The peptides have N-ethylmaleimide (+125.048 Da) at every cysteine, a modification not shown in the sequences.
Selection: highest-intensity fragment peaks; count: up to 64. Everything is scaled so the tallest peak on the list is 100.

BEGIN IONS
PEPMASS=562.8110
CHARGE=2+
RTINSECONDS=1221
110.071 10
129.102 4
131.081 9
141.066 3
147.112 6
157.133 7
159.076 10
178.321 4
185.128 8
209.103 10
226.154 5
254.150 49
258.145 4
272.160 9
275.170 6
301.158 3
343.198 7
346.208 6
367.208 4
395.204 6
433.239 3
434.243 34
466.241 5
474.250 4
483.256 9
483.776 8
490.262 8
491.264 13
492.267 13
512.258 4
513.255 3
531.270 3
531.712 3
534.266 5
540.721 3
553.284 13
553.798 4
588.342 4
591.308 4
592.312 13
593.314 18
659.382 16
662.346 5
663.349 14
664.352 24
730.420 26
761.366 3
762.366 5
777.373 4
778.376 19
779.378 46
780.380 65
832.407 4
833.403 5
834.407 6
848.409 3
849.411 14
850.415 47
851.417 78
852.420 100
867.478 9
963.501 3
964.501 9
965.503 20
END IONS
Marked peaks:
m/z 110.071: imm. H
m/z 131.081: a2
m/z 141.066: b2-H2O
m/z 159.076: b2
m/z 258.145: b3
m/z 367.208: a4
m/z 395.204: b4
m/z 434.243: y8(2+)
m/z 466.241: b5
m/z 483.776: y9(2+)
m/z 588.342: y5
m/z 659.382: y6
m/z 730.420: y7
m/z 867.478: y8
Interpretation: SAVHAATLAQR
Reliability: confident
Elemental formula: C47H81N17O15
Theoretical neutral mass: 1123.6098 Da
Precursor mass error: -2.1 ppm
Matched intensity: 17%
Bond coverage: 5 of 10

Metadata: Species listed for the study: Yarrowia lipolytica and Rhodotorula toruloides. Recorded for this sample: strain: IFO0880; material: cells; method: label-free data-dependent acquisition, Orbitrap Fusion Lumos. The digest was prepared with trypsin. The technique used to fragment the peptides was HCD.